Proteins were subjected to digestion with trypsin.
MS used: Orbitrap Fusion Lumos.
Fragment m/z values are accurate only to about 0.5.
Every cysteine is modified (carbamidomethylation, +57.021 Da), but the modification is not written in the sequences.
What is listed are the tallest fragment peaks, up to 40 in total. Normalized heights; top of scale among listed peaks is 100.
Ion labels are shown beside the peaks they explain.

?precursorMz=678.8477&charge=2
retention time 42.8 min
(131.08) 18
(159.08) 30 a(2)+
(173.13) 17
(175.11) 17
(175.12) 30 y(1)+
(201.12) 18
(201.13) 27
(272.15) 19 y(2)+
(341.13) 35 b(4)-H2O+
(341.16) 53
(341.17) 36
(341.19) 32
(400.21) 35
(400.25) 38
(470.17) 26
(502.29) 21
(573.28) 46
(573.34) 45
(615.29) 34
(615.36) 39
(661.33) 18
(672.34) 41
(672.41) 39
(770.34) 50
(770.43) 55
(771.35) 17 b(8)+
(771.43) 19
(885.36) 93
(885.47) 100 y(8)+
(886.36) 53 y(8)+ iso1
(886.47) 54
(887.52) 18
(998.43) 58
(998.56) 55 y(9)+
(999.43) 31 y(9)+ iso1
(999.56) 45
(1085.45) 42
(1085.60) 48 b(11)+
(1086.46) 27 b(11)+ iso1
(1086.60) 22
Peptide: ADDGLVEAARSPR (prob. 98%)
Elemental formula: C55H93N19O21
Cleavages seen: 5 of 12
Observed mass: 1355.681 Da